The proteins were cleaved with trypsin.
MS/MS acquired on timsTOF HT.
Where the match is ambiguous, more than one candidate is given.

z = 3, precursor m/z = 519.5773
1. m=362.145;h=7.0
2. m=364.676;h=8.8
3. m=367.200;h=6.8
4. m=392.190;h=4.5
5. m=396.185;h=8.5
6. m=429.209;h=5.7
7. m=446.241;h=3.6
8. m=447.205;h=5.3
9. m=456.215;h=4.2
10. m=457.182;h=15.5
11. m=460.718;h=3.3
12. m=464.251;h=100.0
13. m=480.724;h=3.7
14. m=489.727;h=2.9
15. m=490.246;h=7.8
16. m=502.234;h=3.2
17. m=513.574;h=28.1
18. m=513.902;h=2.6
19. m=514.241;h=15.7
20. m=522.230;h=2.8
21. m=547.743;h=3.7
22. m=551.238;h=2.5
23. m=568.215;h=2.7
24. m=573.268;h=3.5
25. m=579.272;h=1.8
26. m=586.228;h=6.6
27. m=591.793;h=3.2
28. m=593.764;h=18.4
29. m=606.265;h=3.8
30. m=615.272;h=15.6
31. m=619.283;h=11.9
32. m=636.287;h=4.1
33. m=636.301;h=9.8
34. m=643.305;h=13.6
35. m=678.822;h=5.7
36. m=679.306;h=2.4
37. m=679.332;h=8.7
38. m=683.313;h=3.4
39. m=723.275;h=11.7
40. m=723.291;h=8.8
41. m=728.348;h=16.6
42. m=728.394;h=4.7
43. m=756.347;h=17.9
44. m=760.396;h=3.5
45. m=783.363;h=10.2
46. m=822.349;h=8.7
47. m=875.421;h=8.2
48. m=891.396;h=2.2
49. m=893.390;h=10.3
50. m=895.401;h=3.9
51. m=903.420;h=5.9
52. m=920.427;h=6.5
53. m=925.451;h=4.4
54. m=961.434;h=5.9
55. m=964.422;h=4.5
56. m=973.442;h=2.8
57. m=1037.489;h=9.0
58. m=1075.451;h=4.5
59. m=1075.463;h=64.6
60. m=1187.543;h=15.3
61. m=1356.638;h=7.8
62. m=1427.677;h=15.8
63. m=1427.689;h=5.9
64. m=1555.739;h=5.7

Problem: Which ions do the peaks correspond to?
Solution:
| m/z | ion |
|---|---|
| 367.200 | y3 +GYK |
| 464.251 | y4 +P |
| 579.272 | y5 +D |
| 636.301 | y6 +G |
| 783.363 | y7 +F |
| 392.190 | y7²⁺ |
| 920.427 | y8 +H |
| 460.718 | y8²⁺ |
| 593.764 | y10²⁺ +HE |
| 643.305 | y11²⁺ +V |
| 1356.638 | y12 +A |
| 678.822 | y12²⁺ |
| 1427.677 | y13 +A |
| 489.727 | b9²⁺ |
| 446.241 | y4-H2O |
| 490.246 | b5-H2O |
| 619.283 | b6-H2O |
| 756.347 | b7-H2O |
| 903.420 | b8-H2O |
| 480.724 | b9-H2O²⁺ |
| 1075.463 | b10-H2O |
| 615.272 | b12-H2O²⁺ |
| 513.574 | precursor-H2O³⁺ |
| 513.902 | precursor-NH3³⁺ |
| 457.182 | internal HFGD |
| 551.238 | internal HEHF |

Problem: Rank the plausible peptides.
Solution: EAAVHEHFGDPGYK [99%]